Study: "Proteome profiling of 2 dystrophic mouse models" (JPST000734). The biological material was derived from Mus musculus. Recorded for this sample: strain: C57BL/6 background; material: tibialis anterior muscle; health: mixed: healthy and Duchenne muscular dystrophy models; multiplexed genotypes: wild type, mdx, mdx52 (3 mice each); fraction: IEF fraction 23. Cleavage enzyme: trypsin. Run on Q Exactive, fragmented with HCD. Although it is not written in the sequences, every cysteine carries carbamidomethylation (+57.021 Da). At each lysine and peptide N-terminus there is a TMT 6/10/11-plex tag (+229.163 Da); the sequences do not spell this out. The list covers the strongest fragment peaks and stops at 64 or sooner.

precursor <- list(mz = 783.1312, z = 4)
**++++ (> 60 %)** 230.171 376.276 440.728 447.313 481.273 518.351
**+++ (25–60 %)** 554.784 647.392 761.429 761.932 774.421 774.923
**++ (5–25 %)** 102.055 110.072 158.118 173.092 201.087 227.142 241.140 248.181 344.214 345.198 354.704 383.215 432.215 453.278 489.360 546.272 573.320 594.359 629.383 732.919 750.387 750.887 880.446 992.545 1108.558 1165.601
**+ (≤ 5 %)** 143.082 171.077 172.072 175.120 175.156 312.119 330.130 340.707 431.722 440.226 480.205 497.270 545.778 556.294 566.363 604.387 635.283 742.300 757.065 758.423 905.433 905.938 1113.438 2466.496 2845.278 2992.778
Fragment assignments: 376.276: y1 +K, 447.313: y2 +A, 518.351: y3 +A, 647.392: y4 +E, 905.433: y15^2, 344.214: b2 +GG, 481.273: b3 +H, 241.140: b3^2, 594.359: b4 +L, 354.704: b5^2 +N, 383.215: b6^2 +G, 880.446: b7 +D, 440.728: b7^2, 497.270: b8^2 +L, 1108.558: b9 +D, 554.784: b9^2, 629.383: y4-H2O, 758.423: y5-H2O, 431.722: b7-H2O^2, 432.215: b7-NH3^2, 545.778: b9-H2O^2, 546.272: b9-NH3^2, 453.278: a3, 566.363: a4, 143.082: internal AA, 172.072: internal NG, 173.092: internal TA, 201.087: internal AE, 312.119: internal AEE-H2O, 330.130: internal AEE, 742.300: internal PDDREE, 102.055: Imm-E, 110.072: Imm-H, 230.171: whole tag, 905.938: y15^2+i
Assignment: GGHLNGDLDPDDREEGTSSTAEEAAK
Confidence: confident
Theoretical neutral mass: 3128.4900 Da | Precursor mass error: +1.8 ppm | Explained intensity: 68% | Protein match: Methionine aminopeptidase 2 (Metap2, O08663) | Stretches of unproven order: G1-G2, P10-D11, D12-E22